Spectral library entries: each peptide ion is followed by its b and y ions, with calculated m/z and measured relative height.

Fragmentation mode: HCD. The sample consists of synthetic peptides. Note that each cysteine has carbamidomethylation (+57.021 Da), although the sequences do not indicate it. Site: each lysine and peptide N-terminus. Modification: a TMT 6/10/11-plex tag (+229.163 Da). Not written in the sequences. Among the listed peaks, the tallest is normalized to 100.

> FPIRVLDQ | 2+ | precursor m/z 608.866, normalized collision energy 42
[147.076,15] = y1
[262.103,20] = y2
[372.242,46] = b4 2+
[375.187,3] = y3
[377.239,100] = b1
[421.776,6] = b5 2+
[474.291,13] = b2
[478.318,16] = b6 2+
[535.832,87] = b7 2+
[587.375,24] = b3
[630.357,5] = y5
[840.494,47] = y7

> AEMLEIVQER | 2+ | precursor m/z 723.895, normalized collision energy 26
[175.119,100] = y1
[301.207,42] = b1
[304.162,7] = y2
[430.250,57] = b2
[432.220,19] = y3
[561.290,25] = b3
[644.373,60] = y5
[674.374,29] = b4
[773.415,26] = y6
[803.417,98] = b5
[886.499,26] = y7
[916.501,63] = b6
[1015.570,62] = b7
[1017.540,43] = y8
[1143.628,19] = b8
[1146.582,42] = y9
[1272.671,50] = b9

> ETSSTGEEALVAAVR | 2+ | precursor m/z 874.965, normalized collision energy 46
[175.119,100] = y1
[274.187,10] = y2
[345.224,11] = y3
[359.213,62] = b1
[416.262,16] = y4
[460.260,25] = b2
[515.330,10] = y5
[547.292,25] = b3
[628.414,6] = y6
[634.325,25] = b4
[699.451,23] = y7
[735.372,31] = b5
[792.394,39] = b6
[828.494,14] = y8
[921.436,56] = b7
[1014.558,8] = y10
[1050.479,52] = b8
[1115.605,6] = y11
[1121.516,33] = b9
[1202.638,2] = y12
[1234.600,5] = b10
[1289.670,4] = y13
[1390.717,4] = y14

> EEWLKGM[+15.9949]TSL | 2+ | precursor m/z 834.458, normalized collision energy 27
[359.213,48] = b1
[467.217,5] = y4
[488.255,64] = b2
[572.842,100] = b5 2+
[601.353,22] = b6 2+
[674.335,31] = b3
[674.870,60] = b7 2+
[725.394,83] = b8 2+
[768.910,100] = b9 2+
[787.419,29] = b4
[881.496,25] = y6
[994.580,10] = y7
[1180.660,18] = y8
[1309.702,14] = y9

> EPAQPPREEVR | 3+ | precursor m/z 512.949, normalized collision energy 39
[175.119,46] = y1
[274.187,100] = y2
[359.213,58] = b1
[393.217,2] = y6 2+
[403.230,6] = y3
[441.743,14] = y7 2+
[456.266,17] = b2
[503.288,7] = b7 2+
[505.773,3] = y8 2+
[527.303,51] = b3
[532.273,7] = y4
[541.291,1] = y9 2+
[567.809,11] = b8 2+
[589.817,79] = y10 2+
[632.330,94] = b9 2+
[655.361,32] = b4
[681.864,16] = b10 2+
[785.426,1] = y6
[882.479,3] = y7